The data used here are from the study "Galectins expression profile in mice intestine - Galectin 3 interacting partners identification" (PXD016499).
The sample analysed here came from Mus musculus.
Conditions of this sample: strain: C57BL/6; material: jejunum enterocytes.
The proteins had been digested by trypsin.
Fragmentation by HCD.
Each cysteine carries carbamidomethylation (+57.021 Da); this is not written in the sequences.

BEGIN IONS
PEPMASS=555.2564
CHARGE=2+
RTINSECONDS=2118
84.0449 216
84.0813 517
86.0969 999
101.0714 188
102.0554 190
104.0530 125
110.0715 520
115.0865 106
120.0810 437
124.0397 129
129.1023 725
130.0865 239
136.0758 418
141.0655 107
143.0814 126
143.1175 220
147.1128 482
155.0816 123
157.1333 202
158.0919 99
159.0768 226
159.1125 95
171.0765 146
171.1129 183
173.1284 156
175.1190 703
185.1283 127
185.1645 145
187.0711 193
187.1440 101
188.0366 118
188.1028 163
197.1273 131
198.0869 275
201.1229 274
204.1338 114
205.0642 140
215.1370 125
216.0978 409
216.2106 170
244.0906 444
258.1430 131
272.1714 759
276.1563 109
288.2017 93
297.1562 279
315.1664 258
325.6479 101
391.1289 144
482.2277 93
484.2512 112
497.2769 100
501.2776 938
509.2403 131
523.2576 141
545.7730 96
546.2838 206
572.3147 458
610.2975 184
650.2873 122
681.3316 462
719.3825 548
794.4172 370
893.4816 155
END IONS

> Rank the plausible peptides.
DAGM(ox)FAPTQR
Probability: 99%
Close rivals: none close

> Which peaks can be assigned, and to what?
immonium Q-17 at 84.0449, immonium Q at 101.0714, immonium M at 104.0530, immonium F at 120.0810, y(1)-17 at 158.0919, a(2) at 159.0768, y(1) at 175.1190, b(2) at 187.0711, a(3) at 216.0978, b(3) at 244.0906, b(4) at 391.1289, y(4)-17 at 484.2512, y(4) at 501.2776, p-64^2+ at 523.2576, y(5) at 572.3147, y(6) at 719.3825
Likely interfering peptide: NTVIATGGYGR (2+, m/z 554.79): b(3) at 315.1664, y(6) at 610.2975, y(7) at 681.3316, y(8) at 794.4172, y(9) at 893.4816